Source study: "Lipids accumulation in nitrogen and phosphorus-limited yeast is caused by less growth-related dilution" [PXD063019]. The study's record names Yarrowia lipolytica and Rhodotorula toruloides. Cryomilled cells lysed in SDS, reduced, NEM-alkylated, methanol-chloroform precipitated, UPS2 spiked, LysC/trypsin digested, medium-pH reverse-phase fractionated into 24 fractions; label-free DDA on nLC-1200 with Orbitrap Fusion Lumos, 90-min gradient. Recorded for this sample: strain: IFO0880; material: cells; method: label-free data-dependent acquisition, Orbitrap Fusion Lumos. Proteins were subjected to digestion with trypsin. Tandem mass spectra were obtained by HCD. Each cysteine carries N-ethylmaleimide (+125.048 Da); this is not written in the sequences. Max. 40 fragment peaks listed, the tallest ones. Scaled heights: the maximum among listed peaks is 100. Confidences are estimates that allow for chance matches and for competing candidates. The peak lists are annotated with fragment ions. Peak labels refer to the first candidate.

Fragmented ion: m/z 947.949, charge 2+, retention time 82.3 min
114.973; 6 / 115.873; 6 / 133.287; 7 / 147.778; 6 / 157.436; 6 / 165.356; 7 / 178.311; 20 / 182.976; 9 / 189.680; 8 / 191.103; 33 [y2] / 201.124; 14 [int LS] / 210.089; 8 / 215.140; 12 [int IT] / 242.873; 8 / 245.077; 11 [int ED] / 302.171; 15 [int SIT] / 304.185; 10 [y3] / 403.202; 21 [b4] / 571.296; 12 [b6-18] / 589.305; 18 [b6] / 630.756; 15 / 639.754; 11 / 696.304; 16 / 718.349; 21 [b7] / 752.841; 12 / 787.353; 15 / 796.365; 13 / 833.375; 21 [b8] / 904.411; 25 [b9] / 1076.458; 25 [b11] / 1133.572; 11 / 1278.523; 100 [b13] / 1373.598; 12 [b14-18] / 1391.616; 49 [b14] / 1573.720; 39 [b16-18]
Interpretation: VGVM[+15.9949]SVEDAGDSDLLSITA
Chance of being right: 99%
Formula: C78H131N19O33S
Calculated mass: 1893.8877 Da
Matched intensity: 70%
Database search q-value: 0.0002
Observed mass: 1893.883 Da
Stretches of unproven order: V1-M4, S5-V6, G10-D11, S12-D13, L15-S16, T18-A19